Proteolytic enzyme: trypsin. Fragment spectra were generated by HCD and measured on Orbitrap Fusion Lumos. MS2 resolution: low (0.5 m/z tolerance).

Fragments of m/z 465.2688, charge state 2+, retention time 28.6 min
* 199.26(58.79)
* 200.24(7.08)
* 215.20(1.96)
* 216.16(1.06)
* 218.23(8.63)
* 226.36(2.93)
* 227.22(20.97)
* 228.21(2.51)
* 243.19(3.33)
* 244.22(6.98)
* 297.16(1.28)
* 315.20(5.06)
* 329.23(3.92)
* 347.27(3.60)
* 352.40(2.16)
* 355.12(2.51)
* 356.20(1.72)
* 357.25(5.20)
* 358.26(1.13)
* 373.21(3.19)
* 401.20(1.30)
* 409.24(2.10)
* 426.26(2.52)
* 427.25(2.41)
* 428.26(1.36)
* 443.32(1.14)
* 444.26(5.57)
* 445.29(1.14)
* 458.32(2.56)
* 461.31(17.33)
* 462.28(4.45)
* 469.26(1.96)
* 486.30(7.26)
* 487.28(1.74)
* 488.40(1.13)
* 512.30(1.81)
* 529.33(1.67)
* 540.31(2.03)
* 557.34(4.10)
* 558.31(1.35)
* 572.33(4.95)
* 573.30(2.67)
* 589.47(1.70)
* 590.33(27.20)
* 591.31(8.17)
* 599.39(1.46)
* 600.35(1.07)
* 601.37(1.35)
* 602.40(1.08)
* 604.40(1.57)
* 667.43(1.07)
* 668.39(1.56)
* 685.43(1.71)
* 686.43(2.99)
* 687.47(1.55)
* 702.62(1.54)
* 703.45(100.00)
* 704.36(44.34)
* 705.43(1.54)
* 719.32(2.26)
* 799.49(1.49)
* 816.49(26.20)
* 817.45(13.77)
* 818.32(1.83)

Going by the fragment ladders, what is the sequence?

The neutral mass is 928.523 Da for the 2+ precursor at m/z 465.2688.

Take water plus a proton (19.018) as the start and read the y series from the C-terminus:
y2 218.23: +199.21 = a gap that could be A + K/Q
y3 347.27: +129.04 = E
y4 461.31: +114.04 = N
y5 590.33: +129.02 = E
y6 703.45: +113.12 = L/I
y7 816.49: +113.04 = L/I
Subtract the last y ion from the whole peptide (MH+): 113.04 = L/I

What the steps support is LLLENE{199.21}; they leave the rest open. L stands for leucine or isoleucine, which have the same mass.

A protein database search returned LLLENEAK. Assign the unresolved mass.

199.21 Da is AK, whose residues add up to 199.132.
The peptide's calculated mass is 928.523 Da.

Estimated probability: 0.99
Identified fragments: 199.26: a2, 218.23: y2, 227.22: b2, 329.23: y3-18, 347.27: y3, 352.40: y6^2, 444.26: y4-17, 445.29: y4-17 isotope, 461.31: y4, 462.28: y4 isotope, 572.33: y5-18, 590.33: y5, 591.31: y5 isotope, 686.43: y6-17, 687.47: y6-17 isotope, 703.45: y6, 704.36: y6 isotope, 816.49: y7, 817.45: y7 isotope